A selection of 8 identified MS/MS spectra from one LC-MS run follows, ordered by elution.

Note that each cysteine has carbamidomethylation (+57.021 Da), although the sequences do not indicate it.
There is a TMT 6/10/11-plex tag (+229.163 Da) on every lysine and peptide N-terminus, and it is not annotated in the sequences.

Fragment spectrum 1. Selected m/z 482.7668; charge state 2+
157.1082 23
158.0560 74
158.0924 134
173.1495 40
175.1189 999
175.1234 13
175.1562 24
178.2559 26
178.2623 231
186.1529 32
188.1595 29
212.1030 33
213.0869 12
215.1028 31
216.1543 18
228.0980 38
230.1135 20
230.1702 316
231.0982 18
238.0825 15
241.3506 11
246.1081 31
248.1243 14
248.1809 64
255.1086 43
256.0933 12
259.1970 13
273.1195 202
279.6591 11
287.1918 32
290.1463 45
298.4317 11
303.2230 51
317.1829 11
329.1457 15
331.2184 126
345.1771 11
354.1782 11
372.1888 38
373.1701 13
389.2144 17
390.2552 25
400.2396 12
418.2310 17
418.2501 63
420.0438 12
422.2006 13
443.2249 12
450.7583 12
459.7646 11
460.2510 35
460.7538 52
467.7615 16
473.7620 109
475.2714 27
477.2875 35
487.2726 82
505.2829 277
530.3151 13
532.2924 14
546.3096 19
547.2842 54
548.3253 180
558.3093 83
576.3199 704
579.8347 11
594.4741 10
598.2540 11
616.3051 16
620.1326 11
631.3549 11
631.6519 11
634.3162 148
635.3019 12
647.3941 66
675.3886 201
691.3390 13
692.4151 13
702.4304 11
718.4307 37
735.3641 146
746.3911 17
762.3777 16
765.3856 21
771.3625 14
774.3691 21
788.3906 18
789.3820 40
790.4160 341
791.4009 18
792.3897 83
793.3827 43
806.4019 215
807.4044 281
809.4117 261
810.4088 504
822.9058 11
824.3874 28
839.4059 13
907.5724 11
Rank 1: TSSAVDR
Confidence: 0.99
Mods: only the fixed ones; Intensity explained: 60%
Fragment ions: y1-H2O (157.1082); y1-NH3 (158.0924); y1 (175.1189); internal VD (215.1028); internal SSA-H2O (228.0980); cleaved tag (230.1702); internal SSA (246.1081); y2-NH3 (273.1195); y2 (290.1463); a1 (303.2230); b1 (331.2184); internal SSAV (345.1771); y3-NH3 (372.1888); internal SAVD (373.1701); y3 (389.2144); a2 (390.2552); b2-H2O (400.2396); b2 (418.2501); y4-NH3 (443.2249); y4 (460.2510); prec-H2O^2 (473.7620); a3 (477.2875); b3-H2O (487.2726); b3 (505.2829); y5 (547.2842); a4 (548.3253); b4-H2O (558.3093); b4 (576.3199); y6-H2O (616.3051); y6 (634.3162); a5 (647.3941); b5 (675.3886); b6 (790.4160)

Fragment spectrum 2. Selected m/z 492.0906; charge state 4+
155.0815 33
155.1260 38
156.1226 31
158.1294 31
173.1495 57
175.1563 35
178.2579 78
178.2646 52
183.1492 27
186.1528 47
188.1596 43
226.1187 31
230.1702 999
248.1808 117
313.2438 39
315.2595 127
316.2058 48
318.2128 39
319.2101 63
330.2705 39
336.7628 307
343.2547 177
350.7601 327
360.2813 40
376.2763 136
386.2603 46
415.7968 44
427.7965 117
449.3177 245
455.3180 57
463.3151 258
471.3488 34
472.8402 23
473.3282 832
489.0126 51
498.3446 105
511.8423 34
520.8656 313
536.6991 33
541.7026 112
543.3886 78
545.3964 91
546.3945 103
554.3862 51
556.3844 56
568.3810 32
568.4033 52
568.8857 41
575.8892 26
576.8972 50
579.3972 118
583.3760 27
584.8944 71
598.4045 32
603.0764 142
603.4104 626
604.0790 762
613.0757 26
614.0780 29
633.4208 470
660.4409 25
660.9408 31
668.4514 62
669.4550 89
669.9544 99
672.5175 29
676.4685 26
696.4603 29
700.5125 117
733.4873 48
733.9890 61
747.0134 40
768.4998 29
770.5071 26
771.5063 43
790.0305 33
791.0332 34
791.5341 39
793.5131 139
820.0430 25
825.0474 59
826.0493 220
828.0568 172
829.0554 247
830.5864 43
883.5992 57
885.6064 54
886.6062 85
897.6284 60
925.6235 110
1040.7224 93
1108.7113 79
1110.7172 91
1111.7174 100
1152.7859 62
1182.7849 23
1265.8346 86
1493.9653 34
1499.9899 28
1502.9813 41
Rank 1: LKPGAPLKPK
Confidence: 0.99
Mods: only the fixed ones; Intensity explained: 47%
Fragment ions: internal PGA (226.1187); cleaved tag (230.1702); a1 (315.2595); b1 (343.2547); b2^2 (350.7601); y1 (376.2763); y3^2 (415.7968); b4^2 (427.7965); y2-H2O (455.3180); b5^2 (463.3151); y2 (473.3282); b8^3 (498.3446); b6^2 (511.8423); y5^2 (520.8656); y9^3 (541.7026); y6^2 (556.3844); b7^2 (568.3810); internal PLK (568.4033); b7^2 iso1 (568.8857); internal KPGA (583.3760); y7^2 (584.8944); y8^2 (633.4208); a2 (672.5175); b2 (700.5125); b8^2 (747.0134); internal PGAPLK (793.5131); y3 (830.5864); a5 (897.6284); b5 (925.6235); y5 (1040.7224); y8 (1265.8346)

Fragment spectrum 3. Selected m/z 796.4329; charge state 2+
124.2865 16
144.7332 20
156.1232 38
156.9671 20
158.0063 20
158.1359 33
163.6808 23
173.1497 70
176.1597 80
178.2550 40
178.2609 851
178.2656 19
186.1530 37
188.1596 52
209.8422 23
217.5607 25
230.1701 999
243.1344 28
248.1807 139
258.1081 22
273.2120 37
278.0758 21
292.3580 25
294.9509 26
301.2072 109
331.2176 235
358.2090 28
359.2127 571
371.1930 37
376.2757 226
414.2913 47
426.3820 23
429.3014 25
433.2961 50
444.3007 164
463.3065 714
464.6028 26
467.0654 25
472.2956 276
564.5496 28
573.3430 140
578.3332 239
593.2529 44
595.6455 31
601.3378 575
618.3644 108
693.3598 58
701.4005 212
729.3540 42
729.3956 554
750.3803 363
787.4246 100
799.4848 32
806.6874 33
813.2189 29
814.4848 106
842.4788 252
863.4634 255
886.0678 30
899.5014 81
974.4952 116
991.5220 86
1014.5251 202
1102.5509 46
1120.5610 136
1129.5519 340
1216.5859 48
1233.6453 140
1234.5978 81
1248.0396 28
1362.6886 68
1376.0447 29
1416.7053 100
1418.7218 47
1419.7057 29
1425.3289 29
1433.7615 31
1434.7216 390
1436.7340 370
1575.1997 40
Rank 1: ELEQIGDDSK
Confidence: 0.99
Mods: only the fixed ones; Intensity explained: 67%
Fragment ions: cleaved tag (230.1701); internal LE (243.1344); internal EQ (258.1081); a1 (331.2176); b1 (359.2127); internal LEQ (371.1930); y1 (376.2757); a2 (444.3007); y2 (463.3065); b2 (472.2956); a3 (573.3430); y3 (578.3332); b3 (601.3378); y4 (693.3598); a4 (701.4005); b4 (729.3956); y5 (750.3803); prec-H2O^2 (787.4246); a5 (814.4848); b5 (842.4788); y6 (863.4634); b6 (899.5014); y7-NH3 (974.4952); y7 (991.5220); b7 (1014.5251); y8-H2O (1102.5509); y8 (1120.5610); b8 (1129.5519); b9 (1216.5859); y9 (1233.6453)

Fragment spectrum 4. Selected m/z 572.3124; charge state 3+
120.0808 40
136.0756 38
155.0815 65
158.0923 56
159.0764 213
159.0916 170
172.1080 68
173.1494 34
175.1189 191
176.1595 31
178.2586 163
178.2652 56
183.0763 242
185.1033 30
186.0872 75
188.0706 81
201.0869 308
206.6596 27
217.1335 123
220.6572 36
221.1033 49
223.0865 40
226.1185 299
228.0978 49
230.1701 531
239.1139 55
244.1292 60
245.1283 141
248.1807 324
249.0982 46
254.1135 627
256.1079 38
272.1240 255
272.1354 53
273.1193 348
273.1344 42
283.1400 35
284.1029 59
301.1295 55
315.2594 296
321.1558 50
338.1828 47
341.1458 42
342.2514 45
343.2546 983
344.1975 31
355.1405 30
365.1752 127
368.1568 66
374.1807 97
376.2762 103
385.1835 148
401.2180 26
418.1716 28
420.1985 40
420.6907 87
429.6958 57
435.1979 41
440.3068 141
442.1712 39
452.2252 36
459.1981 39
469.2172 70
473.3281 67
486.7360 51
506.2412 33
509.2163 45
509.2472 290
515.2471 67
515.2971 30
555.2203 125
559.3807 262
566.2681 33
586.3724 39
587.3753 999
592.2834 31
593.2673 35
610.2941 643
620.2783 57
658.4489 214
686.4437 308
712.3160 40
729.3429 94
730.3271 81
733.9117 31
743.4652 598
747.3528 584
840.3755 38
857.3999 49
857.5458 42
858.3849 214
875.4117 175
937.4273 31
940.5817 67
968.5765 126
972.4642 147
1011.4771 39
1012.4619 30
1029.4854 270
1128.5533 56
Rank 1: LPFVGPQHTGNYR
Confidence: 0.99
Mods: only the fixed ones; Intensity explained: 69%
Fragment ions: immonium F (120.0808); immonium Y (136.0756); internal GP (155.0815); y1-NH3 (158.0923); internal TG (159.0764); y1 (175.1189); internal PF-CO (217.1335); internal HT-H2O (221.1033); internal PQ (226.1185); cleaved tag (230.1701); internal HT (239.1139); internal PF (245.1283); internal TGN (273.1193); internal GPQ (283.1400); a1 (315.2594); y2-NH3 (321.1558); y2 (338.1828); b1 (343.2546); internal PFV (344.1975); y6-H2O^2 (365.1752); y6^2 (374.1807); internal PFVG (401.2180); internal GPQH (420.1985); y7-NH3^2 (429.6958); y3-NH3 (435.1979); b2 (440.3068); y3 (452.2252); y8^2 (486.7360); y9-H2O^2 (506.2412); y4 (509.2472); y9^2 (515.2471); a3 (559.3807); b3 (587.3753); y5-H2O (592.2834); y5-NH3 (593.2673); y5 (610.2941); a4 (658.4489); b4 (686.4437); y6-H2O (729.3429); y6-NH3 (730.3271); b5 (743.4652); y6 (747.3528); y7-H2O (857.3999); y7-NH3 (858.3849); y7 (875.4117); a7 (940.5817); b7 (968.5765); y8 (972.4642); y9-H2O (1011.4771); y9-NH3 (1012.4619); y9 (1029.4854); y10 (1128.5533)

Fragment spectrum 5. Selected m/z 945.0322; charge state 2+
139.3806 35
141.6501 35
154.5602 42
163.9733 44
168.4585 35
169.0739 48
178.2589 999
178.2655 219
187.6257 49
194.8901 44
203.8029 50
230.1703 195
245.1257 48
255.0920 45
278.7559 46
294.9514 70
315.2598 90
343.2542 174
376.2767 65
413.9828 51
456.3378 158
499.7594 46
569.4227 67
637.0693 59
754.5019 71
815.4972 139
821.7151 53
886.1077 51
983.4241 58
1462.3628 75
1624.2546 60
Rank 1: ILLNACCPGWVK
Confidence: 0.99
Mods: only the fixed ones; Intensity explained: 30%
Fragment ions: cleaved tag (230.1703); a1 (315.2598); b1 (343.2542); y1 (376.2767); b2 (456.3378); b3 (569.4227); b5 (754.5019); y5 (815.4972)

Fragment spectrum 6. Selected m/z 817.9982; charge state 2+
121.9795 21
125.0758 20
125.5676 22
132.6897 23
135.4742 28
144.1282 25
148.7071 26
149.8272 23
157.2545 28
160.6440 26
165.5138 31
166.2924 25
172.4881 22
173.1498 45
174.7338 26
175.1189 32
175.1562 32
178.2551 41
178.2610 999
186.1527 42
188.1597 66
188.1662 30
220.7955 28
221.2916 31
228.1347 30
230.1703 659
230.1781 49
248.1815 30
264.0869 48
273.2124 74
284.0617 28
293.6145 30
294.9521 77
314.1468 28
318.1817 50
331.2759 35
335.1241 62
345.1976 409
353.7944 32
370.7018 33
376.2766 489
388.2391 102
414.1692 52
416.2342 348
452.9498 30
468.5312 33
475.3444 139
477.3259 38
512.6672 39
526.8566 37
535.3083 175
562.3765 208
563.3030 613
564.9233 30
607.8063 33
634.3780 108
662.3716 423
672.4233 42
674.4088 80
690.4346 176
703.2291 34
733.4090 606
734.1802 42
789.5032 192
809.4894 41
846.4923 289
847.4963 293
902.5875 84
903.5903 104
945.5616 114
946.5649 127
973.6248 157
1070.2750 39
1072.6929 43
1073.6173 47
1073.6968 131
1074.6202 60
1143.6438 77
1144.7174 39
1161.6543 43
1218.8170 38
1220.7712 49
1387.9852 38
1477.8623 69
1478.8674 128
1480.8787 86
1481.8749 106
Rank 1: DAFVAIVQSVK
Confidence: 0.99
Mods: only the fixed ones; Intensity explained: 62%
Fragment ions: internal VQ (228.1347); cleaved tag (230.1703); internal AFV (318.1817); b1 (345.1976); y1 (376.2766); a2 (388.2391); b2 (416.2342); y2 (475.3444); a3 (535.3083); y3 (562.3765); b3 (563.3030); a4 (634.3780); b4 (662.3716); y4-H2O (672.4233); y4 (690.4346); b5 (733.4090); y5 (789.5032); prec-NH3^2 (809.4894); b6 (846.4923); b6 iso1 (847.4963); y6 (902.5875); b7 (945.5616); b7 iso1 (946.5649); y7 (973.6248); y8 (1072.6929); b8 (1073.6173); b8 iso1 (1074.6202)

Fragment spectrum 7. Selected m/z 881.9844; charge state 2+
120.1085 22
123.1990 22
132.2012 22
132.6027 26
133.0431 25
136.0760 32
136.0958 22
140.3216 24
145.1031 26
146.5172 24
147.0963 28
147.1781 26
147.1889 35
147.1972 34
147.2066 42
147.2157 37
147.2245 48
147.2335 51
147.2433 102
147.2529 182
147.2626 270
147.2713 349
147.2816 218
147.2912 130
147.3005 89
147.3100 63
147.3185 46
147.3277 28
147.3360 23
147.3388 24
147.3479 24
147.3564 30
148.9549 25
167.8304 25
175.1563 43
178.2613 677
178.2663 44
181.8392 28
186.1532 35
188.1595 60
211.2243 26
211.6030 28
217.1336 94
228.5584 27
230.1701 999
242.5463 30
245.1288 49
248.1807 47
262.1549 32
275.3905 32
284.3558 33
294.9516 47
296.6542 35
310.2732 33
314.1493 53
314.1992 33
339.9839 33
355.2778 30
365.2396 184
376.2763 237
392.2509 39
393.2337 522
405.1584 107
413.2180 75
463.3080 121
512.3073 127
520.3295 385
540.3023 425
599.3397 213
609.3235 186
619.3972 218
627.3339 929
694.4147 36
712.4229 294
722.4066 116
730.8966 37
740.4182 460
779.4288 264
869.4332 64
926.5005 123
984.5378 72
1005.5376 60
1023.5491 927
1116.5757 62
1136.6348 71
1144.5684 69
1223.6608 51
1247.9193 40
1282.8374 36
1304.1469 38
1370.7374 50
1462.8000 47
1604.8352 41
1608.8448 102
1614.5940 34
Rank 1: YFSLPFCVGSK
Confidence: 0.99
Mods: only the fixed ones; Intensity explained: 65%
Fragment ions: immonium C(cam) (133.0431); immonium Y (136.0760); internal PF-CO (217.1336); cleaved tag (230.1701); internal PF (245.1288); a1 (365.2396); y1 (376.2763); b1 (393.2337); internal PFC (405.1584); y2 (463.3080); a2 (512.3073); y3 (520.3295); b2 (540.3023); a3 (599.3397); b3-H2O (609.3235); y4 (619.3972); b3 (627.3339); a4 (712.4229); b4-H2O (722.4066); b4 (740.4182); y5 (779.4288); y6 (926.5005); b6 (984.5378); y7-H2O (1005.5376); y7 (1023.5491); a7 (1116.5757); y8 (1136.6348); b7 (1144.5684); y9 (1223.6608); y10 (1370.7374)

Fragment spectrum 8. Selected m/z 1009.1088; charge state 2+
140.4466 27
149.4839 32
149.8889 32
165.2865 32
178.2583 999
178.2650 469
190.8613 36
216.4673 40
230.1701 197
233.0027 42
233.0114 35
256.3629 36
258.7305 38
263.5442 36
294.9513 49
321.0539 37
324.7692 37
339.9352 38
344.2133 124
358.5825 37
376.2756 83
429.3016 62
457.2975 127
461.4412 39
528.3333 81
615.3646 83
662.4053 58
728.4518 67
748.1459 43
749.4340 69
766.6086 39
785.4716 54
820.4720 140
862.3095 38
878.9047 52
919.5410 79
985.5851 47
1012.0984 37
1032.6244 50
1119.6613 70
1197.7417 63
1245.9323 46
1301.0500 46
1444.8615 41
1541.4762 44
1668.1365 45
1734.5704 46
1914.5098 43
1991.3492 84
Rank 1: NLASLGLSLVASGGTAK
Confidence: 0.99
Mods: only the fixed ones; Intensity explained: 35%
Fragment ions: cleaved tag (230.1701); b1 (344.2133); y1 (376.2756); a2 (429.3016); b2 (457.2975); b3 (528.3333); b4 (615.3646); y5 (662.4053); b5 (728.4518); y6 (749.4340); b6 (785.4716); y7 (820.4720); y8 (919.5410); b8 (985.5851); y9 (1032.6244); y10 (1119.6613); b10 (1197.7417)

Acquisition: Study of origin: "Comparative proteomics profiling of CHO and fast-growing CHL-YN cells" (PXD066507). Species sampled: Cricetulus griseus. The sample: tmt channels: CHO-K1-IgG cells, CHL-YN-IgG cells, lung tissue (triplicates); fraction: 23. Cleaved with trypsin. MS2 spectra: HCD, acquired on Orbitrap Fusion Lumos.